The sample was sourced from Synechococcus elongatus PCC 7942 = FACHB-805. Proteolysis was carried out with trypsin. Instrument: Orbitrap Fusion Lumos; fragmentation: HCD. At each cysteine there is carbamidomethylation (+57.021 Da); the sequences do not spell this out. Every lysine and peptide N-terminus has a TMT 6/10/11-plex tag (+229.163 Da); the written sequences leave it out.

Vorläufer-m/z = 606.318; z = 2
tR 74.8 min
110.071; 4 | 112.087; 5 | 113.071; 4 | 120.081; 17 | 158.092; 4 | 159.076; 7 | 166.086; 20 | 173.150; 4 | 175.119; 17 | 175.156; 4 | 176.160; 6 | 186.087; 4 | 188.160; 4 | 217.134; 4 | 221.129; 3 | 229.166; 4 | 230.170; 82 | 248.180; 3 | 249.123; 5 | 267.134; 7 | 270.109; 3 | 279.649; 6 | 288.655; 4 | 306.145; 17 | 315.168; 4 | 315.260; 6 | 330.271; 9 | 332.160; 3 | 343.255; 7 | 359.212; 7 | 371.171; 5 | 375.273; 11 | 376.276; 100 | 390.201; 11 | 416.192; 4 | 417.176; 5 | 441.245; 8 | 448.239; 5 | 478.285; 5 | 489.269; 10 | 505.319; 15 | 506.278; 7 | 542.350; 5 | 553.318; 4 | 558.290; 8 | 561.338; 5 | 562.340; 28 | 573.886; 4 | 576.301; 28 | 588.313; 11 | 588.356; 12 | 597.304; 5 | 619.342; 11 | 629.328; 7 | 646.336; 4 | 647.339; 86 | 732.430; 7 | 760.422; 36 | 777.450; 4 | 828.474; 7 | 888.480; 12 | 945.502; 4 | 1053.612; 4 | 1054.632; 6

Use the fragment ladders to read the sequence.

Precursor at m/z 606.318 and 2+, hence neutral mass 1210.621 Da.

In the b series, reading runs from the N-terminus and begins at a proton (1.007):
b1 390.201: +389.194 = C(+57.02) with the terminal +229.16
b2 489.269: +99.068 = V
b3 576.301: +87.032 = S
b4 647.339: +71.038 = A
b5 760.422: +113.083 = L/I
b6 888.480: +128.058 = Q
b7 945.502: +57.022 = G
(MH+ - H2O) less the final b ion: 248.12 = maybe F + T; order not shown

Putting the steps together: CVSALQG<gap 248.12>. This is not a full sequence. I and L are not distinguished.

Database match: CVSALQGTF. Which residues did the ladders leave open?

- TF: calculated 248.116, observed 248.12
Peptide mass: 1210.622 Da (calculated).

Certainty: 99%
Peaks accounted for: 647.339 [b4]; 230.170 [cleaved tag]; 760.422 [b5]; 576.301 [b3]; 166.086 [y1]; 120.081 [immonium F]; 306.145 [y3-H2O]; 888.480 [b6]; 619.342 [a4]; 390.201 [b1]; 489.269 [b2]; 558.290 [b3-H2O]; 629.328 [b4-H2O]; 267.134 [y2]; 732.430 [a5]; 249.123 [y2-H2O]; 945.502 [b7]